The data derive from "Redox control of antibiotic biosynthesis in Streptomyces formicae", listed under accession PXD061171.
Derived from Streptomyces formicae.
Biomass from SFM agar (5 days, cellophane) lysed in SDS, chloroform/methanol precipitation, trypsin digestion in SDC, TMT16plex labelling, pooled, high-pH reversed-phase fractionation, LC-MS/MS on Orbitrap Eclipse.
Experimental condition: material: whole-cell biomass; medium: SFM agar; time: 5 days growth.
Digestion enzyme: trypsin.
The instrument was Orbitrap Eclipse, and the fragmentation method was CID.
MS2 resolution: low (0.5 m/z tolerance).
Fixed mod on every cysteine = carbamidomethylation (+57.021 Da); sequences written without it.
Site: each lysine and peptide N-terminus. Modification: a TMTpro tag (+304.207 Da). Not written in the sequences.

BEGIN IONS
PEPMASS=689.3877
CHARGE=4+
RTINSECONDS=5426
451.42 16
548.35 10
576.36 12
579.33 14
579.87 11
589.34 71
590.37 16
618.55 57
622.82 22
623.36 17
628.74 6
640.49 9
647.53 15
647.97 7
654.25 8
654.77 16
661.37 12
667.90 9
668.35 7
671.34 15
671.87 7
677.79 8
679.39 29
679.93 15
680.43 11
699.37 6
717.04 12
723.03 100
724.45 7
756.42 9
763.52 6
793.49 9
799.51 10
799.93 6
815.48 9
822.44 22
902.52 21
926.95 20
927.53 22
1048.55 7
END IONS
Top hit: GAGVPESPLGDLISDAQLAHAK
How sure: very likely
Mass error: +0.3 ppm; Protein: 5'-nucleotidase (KY5_3801c, A0A291QAT5); Position in protein: 417-438; Observed mass: 2753.522 Da
Peaks accounted for: 451.42 [y1] | 579.33 [y8^2+] | 589.34 [b4] | 590.37 [b4 iso1] | 618.55 [y15^3+] | 622.82 [y9^2+] | 647.53 [y16^3+] | 668.35 [b5-H2O] | 679.39 [y10^2+] | 699.37 [b12^2+] | 723.03 [y18^3+] | 793.49 [y12^2+] | 799.51 [b14^2+] | 815.48 [b6] | 822.44 [y13^2+] | 902.52 [b7] | 927.53 [y15^2+] | 1048.55 [b19^2+]